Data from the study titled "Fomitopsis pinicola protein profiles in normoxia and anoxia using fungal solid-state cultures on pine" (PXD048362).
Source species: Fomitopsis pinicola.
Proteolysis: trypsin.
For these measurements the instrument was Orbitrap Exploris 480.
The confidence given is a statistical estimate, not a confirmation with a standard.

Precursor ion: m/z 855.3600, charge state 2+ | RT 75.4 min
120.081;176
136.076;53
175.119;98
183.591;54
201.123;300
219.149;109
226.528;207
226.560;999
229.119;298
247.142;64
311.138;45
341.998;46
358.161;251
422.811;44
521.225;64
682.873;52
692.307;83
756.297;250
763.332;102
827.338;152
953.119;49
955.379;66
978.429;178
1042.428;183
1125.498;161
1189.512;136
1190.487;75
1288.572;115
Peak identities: imm(F) = 120.08; imm(Y) = 136.08; y1 = 175.12; a2 = 201.12; b2 = 229.12; internal-YF = 311.14; b3 = 358.16; b4 = 521.23; y6 = 756.30; y7 = 827.34; y9-64 = 978.43; y9 = 1042.43; y10-64 = 1125.50
Rank 1: DLEYFSQAGFDM(ox)DR
Estimated confidence: 99%
Could also be: nothing close
Modifications: oxidation on M12 | Elemental formula: C74H104N18O27S | Theoretical neutral mass: 1708.7039 Da | Precursor error: +0.9 ppm | Matched intensity: 50% | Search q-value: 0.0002 | Residues whose order the peaks leave open: D1-L2, S6-Q7, G9-D13